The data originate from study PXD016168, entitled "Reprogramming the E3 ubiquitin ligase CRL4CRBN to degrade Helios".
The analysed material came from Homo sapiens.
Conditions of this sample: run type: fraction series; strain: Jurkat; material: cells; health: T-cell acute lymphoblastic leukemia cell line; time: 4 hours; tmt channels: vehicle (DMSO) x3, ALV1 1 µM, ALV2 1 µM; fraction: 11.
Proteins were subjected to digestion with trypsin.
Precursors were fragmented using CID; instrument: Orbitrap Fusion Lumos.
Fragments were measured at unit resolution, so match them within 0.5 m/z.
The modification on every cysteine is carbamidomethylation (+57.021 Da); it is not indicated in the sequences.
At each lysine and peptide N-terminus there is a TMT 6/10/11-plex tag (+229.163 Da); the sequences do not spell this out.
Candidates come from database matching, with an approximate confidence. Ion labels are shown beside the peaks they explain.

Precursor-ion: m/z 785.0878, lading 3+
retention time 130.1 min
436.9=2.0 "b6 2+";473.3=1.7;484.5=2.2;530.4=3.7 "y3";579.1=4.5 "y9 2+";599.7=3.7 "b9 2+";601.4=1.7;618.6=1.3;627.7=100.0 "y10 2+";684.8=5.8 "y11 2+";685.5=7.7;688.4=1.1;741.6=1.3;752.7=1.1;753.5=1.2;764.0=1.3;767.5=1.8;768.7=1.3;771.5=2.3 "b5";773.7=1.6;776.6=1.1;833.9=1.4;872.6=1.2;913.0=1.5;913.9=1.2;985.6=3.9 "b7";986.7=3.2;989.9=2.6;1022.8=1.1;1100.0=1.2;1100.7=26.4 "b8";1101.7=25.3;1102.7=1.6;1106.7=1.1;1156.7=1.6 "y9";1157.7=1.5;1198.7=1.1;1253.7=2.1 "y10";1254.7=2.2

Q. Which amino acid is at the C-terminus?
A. Lysine, written K.

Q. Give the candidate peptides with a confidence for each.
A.
1) ELADITLDPPPNCSAGPK - 99%